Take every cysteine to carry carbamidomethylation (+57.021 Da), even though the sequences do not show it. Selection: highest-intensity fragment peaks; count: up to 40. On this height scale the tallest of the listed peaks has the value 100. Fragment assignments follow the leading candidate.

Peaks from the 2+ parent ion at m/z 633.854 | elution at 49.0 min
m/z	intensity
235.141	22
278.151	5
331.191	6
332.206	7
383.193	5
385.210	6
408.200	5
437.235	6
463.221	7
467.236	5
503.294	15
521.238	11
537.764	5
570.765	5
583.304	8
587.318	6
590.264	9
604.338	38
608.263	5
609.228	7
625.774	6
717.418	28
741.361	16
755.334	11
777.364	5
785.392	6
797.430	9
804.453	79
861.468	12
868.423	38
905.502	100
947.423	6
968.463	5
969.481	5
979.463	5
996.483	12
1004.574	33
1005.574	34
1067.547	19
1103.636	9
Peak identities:
mz,ion
503.294,y4
604.338,y5
717.418,y6
804.453,y7
905.502,y8
1004.574,y9
1103.636,y10
587.318,y5-NH3
235.141,a2
1005.574,y9 13C
Putative peptide: YVVTSITITNR
Certainty: high, 99%
Modified residues: none
Matched intensity: 58%
Bonds covered: 7 of 10
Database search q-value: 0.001
Measured neutral mass: 1265.693 Da
Further peaks fit a co-eluting peptide: SALQLYADQMK (2+), giving y2 278.151, y4 521.238, y6 755.334, y7 868.423, y8 996.483

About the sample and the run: The proteins underwent trypsin digestion. Instrument of acquisition: timsTOF Pro.